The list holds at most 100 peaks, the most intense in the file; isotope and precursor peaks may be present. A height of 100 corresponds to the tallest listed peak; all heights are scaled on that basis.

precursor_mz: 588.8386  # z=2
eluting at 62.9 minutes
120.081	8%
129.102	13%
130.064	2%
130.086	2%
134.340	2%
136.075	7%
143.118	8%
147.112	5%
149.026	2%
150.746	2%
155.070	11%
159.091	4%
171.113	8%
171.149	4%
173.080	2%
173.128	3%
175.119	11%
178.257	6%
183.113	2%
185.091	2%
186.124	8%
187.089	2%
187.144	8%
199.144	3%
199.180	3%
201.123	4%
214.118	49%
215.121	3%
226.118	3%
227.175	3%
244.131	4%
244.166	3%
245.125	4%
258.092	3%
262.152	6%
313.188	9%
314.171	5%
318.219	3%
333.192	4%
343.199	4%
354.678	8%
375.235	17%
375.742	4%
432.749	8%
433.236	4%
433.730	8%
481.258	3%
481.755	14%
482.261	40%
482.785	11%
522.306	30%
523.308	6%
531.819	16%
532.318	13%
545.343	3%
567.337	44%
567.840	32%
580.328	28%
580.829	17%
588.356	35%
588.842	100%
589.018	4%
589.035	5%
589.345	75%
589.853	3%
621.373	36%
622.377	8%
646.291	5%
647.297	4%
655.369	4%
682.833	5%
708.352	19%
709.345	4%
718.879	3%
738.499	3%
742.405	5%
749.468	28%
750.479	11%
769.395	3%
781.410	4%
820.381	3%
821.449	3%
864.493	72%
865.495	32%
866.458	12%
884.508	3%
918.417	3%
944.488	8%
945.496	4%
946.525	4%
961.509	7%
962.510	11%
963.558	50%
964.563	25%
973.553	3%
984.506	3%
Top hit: [Carbamyl]-AVVDKVFLSR
Assignment confidence: fairly high
Runners-up: -
Mods: carbamylation on the N-terminus | Elemental formula: C53H89N15O15 | Calculated monoisotopic mass: 1175.6663 Da | Precursor mass error: -3.1 ppm | Matched intensity: 60% | Source protein: ATP-binding cassette sub-family D member 3 (Abcd3, P55096) | Location: 57-66 | Organism: Mus musculus
Fragment assignments: 588.842 precursor^2, 589.345 precursor^2 isotope, 864.493 y(7), 963.558 y(8), 214.118 b(2), 621.373 y(5), 865.495 y(7) isotope, 522.306 y(4), 749.468 y(6), 580.328 precursor-17^2, 964.563 y(8) isotope, 580.829 precursor-17^2 isotope, 375.235 y(3), 531.819 y(9)^2, 532.318 y(9)^2 isotope, 175.119 y(1), 313.188 b(3), 432.749 y(7)^2, 186.124 a(2), 622.377 y(5) isotope, 120.081 immonium F, 262.152 y(2), 523.308 y(4) isotope, 314.171 internal VVD, 244.131 internal DK, 171.149 internal VV-28, 245.125 y(2)-17, 343.199 internal VDK, 201.123 internal LS, 199.144 internal VV, 215.121 b(2) isotope, 173.128 internal LS-28, 183.113 internal LS-18

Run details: Organism of origin: Mus musculus. Conditions of this sample: material: kidney; time: adult; extract: 80S ribosome (monosome) proteins. Proteolysis was carried out with trypsin. Tandem mass spectra were obtained on Orbitrap Fusion Lumos by means of HCD fragmentation.